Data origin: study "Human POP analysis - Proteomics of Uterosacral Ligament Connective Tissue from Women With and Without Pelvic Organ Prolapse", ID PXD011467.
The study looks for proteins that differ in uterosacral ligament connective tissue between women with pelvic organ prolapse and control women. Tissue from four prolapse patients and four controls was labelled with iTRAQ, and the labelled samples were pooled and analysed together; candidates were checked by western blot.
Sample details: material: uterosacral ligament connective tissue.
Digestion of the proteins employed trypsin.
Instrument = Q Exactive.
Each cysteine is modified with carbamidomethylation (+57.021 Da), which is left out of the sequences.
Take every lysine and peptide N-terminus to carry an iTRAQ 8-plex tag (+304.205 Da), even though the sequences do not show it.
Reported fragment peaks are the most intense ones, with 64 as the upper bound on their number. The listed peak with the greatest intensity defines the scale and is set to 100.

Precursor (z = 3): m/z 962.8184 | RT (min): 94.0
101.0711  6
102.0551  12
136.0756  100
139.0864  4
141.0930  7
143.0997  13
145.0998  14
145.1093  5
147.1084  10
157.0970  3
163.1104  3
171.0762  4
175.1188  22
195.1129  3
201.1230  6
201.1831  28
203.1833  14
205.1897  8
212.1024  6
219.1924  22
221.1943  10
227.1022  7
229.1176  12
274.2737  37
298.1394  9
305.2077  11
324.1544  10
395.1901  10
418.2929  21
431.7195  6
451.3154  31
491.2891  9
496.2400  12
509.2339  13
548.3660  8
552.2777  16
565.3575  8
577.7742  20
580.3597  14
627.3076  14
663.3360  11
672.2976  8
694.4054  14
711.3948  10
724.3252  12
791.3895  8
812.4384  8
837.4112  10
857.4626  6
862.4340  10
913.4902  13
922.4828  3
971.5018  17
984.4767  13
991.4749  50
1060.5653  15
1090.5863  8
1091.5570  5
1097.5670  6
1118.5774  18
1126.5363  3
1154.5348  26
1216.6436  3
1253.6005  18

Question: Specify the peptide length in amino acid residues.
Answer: 22 amino acid residues.

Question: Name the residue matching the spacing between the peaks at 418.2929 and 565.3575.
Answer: The gap equals 147.0646 and corresponds to phenylalanine (F), which has a residue mass of 147.0684.

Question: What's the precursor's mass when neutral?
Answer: In daltons, 2885.433, from (m/z − 1.00728) × 3.

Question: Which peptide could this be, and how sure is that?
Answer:
- LFEYGGFPPEANYLFLGDYVDR - secure, 99%

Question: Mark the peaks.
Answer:
- 102.0551: imm E
- 136.0756: imm Y
- 175.1188: y1
- 195.1129: y3^2
- 298.1394: internal PEA
- 324.1544: internal PPE
- 395.1901: internal PPEA
- 418.2929: b1
- 509.2339: internal PPEAN
- 552.2777: y4
- 565.3575: b2
- 672.2976: internal PPEANY
- 694.4054: b3
- 724.3252: y6
- 837.4112: y7
- 857.4626: b4
- 971.5018: b6
- 984.4767: y8
- 1090.5863: a7
- 1097.5670: y9
- 1118.5774: b7